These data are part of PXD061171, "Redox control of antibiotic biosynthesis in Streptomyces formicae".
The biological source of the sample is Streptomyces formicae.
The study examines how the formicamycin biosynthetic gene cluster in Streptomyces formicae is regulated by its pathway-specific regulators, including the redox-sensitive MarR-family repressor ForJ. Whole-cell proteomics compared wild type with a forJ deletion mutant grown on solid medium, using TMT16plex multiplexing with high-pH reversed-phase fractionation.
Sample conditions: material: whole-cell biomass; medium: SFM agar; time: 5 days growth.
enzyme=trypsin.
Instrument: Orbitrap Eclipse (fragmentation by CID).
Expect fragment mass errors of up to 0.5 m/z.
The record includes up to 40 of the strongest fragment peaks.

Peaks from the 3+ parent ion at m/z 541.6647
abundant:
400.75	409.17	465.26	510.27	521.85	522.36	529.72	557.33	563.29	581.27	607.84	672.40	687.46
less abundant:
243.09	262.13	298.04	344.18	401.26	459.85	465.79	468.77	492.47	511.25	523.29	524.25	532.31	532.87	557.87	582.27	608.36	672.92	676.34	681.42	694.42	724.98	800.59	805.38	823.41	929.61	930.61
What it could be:
1) [TMTpro]-LLGVIELATFSR (prob. 99%)
Modifications: a TMTpro tag on the N-terminus
Formula: C69[13C]7H128N16[15N]2O20
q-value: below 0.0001
Taxon: Streptomyces formicae
Observed mass: 1621.972 Da
Stretches of unproven order: L1-V4
Fragment ions:
mz,ion
262.13,y2
344.18,b4++
409.17,y3
459.85,y8-H2O++
465.26,b6++
468.77,y8++
510.27,y4
511.25,y4 M+1
521.85,b7++
557.33,b8++
563.29,y5-H2O
581.27,y5
582.27,y5 M+1
607.84,b9++
672.40,b10-H2O++
676.34,y6-H2O
681.42,b10++
687.46,b4
694.42,y6
724.98,b11++
800.59,b5
805.38,y7-H2O
823.41,y7
929.61,b6
930.61,b6 M+1